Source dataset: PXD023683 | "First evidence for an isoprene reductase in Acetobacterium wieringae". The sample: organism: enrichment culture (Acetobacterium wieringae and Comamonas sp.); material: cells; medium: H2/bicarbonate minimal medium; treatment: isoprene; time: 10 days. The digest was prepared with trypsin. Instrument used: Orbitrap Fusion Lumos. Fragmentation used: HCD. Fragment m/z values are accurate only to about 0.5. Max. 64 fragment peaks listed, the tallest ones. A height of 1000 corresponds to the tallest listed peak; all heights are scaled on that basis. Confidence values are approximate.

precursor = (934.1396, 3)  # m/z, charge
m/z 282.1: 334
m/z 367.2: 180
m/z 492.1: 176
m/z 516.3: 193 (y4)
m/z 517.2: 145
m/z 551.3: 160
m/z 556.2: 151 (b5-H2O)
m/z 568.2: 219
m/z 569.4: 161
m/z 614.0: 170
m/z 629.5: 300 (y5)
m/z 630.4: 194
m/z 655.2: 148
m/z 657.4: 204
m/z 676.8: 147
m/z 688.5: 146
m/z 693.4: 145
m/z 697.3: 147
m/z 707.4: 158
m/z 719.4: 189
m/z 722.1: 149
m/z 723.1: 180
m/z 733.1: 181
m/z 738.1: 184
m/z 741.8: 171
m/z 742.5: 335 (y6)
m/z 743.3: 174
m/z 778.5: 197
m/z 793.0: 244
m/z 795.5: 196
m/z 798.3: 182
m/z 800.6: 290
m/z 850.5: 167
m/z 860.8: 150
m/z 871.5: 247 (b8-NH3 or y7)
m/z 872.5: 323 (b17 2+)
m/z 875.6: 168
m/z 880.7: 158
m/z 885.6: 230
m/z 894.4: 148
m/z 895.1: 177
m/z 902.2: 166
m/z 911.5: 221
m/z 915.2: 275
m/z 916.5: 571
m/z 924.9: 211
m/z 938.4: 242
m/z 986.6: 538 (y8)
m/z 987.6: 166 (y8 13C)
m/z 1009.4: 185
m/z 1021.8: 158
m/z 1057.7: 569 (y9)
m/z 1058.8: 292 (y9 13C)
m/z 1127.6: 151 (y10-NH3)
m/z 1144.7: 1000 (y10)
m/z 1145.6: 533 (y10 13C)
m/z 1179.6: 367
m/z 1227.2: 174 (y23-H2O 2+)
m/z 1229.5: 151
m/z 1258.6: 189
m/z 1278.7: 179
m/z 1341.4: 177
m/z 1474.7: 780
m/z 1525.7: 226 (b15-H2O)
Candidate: N(deam)TLDESVKPAGDIDSLSADEIIEIVR, probability 25% / another sequence or form, probability 75%